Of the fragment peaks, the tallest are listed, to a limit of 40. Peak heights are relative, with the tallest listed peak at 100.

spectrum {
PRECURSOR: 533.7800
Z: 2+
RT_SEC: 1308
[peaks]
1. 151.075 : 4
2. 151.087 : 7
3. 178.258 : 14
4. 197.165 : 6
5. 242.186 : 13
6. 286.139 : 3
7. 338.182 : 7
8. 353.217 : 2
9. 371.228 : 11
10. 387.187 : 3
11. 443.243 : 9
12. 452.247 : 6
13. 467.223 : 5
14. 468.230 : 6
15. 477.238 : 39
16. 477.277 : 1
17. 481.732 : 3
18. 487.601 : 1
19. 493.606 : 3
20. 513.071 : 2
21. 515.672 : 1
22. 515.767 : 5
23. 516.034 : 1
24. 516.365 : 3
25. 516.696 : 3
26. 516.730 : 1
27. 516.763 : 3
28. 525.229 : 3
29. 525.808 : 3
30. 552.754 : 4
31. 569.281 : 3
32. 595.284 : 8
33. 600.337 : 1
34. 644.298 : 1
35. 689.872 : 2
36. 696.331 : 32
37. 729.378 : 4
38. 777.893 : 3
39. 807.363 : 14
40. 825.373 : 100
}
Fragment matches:
242.186 b2
338.182 y2
353.217 b3-H2O
371.228 b3
443.243 b7++
467.223 y3
468.230 y7-H2O++
477.238 y7++
595.284 y4
600.337 b5
696.331 y5
729.378 b6
807.363 y6-H2O
825.373 y6
Best candidate: IKETQERY
Posterior probability: 99%
Runners-up: none in contention
Molecular formula: C46H75N13O16; Precursor mass error: -0.0 ppm; Intensity explained: 74%; Backbone bonds with an ion: 7 of 7; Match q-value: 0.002; Protein: Bromodomain-containing protein 8 (BRD8, Q9H0E9); Position in protein: 112-119; Stretches of unproven order: none

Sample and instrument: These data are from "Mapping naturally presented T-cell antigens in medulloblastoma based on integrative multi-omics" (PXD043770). The biological material was derived from Homo sapiens. Conditions of this sample: material: brain tumor tissue; clinical group: medulloblastoma; extract: HLA class I immunoprecipitation (W6/32). These peptides were analyzed without prior protease digestion. Note that the data were acquired on Orbitrap Fusion Lumos with CID fragmentation.